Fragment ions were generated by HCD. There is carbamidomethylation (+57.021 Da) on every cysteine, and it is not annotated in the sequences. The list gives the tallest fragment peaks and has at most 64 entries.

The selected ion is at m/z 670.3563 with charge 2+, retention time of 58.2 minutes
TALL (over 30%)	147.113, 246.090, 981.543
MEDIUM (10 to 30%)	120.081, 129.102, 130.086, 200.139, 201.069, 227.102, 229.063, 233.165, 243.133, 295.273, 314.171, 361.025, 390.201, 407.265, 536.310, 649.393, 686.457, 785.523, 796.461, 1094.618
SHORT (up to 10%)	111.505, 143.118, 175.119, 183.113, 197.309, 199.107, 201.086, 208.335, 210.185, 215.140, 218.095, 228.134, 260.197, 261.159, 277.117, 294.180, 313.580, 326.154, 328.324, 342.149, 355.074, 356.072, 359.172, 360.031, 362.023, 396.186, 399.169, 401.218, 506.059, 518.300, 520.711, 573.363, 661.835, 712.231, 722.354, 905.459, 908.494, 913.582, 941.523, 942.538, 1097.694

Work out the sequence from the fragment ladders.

The precursor ion (m/z 670.3563, charge 2+) has a neutral mass of 1338.698 Da.

y series, read from the C-terminus, beginning at water plus a proton (19.018):
y1 147.113: +128.095 = K
y2 260.197: +113.084 = L/I
y3 407.265: +147.068 = F
y4 536.310: +129.045 = E
y5 649.393: +113.083 = L/I
y6 796.461: +147.068 = F
y8 981.543: +185.082 = a gap that fits A + N, or G + Q (order open)
y9 1094.618: +113.075 = L/I
The whole peptide (MH+) lies 245.09 above the last y ion, matching a gap that fits M + N (order open)

From the N-terminus, the b series, with one proton (1.007) as its origin:
b2 246.090: +245.083 = a gap that fits M + N (order open)
b3 359.172: +113.082 = L/I

The steps fix <245.083>L<185.082>FLEFLK, where a mass stands for residues that they leave open. Read L as L or I.

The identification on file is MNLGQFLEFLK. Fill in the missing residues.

- MN: calculated 245.083, observed 245.083
- GQ: calculated 185.080, observed 185.082
Total: 1338.701 Da calculated, 1338.698 Da from the precursor.

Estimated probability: 99%
Matched peaks: 147.113: y1+; 260.197: y2+; 407.265: y3+; 536.310: y4+; 649.393: y5+; 796.461: y6+; 981.543: y8+; 1094.618: y9+; 246.090: b2+; 359.172: b3+; 129.102: y1-H2O+; 130.086: y1-NH3+; 518.300: y4-H2O+; 229.063: b2-NH3+; 342.149: b3-NH3+; 399.169: b4-NH3+; 218.095: a2+; 200.139: int. NL-CO; 215.140: int. LE-CO; 228.134: int. NL; 233.165: int. FL-CO; 243.133: int. LE; 261.159: int. FL; 277.117: int. EF; 390.201: int. FLE; 120.081: imm F